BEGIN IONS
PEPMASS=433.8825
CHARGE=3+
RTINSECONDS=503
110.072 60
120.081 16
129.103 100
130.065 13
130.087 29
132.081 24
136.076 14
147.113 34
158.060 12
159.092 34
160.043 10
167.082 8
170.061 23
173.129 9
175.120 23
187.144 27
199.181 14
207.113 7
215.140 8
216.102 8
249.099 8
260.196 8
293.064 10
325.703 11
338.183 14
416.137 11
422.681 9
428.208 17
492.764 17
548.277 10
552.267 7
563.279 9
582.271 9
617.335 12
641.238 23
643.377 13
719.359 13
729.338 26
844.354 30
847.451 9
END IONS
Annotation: y1-H2O 129.103, Imm-H 110.072, Imm-W 159.092, y1 147.113, y1-NH3 130.087, y8^2 492.764, parent-NH3^3 428.208, y6 719.359, y9-H2O^2 548.277, y7 847.451, b4-H2O 563.279, y2 260.196
Assignment: WEHKNEESLK (prob. 0.99)
Mods: none
Chemical formula: C57H86N16O19
Calculated monoisotopic mass: 1298.6255 Da
Error: +0.1 ppm
Bonds covered: 5 of 9
Organism: Danio rerio
Order not shown by the fragments: W1-E2, N5-S8

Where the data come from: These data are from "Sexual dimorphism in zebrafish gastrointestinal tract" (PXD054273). The sample was obtained from Danio rerio. Experimental condition: material: gastrointestinal tract. The proteins had been digested by trypsin. The instrument in this experiment was Q Exactive HF; ions were fragmented by HCD.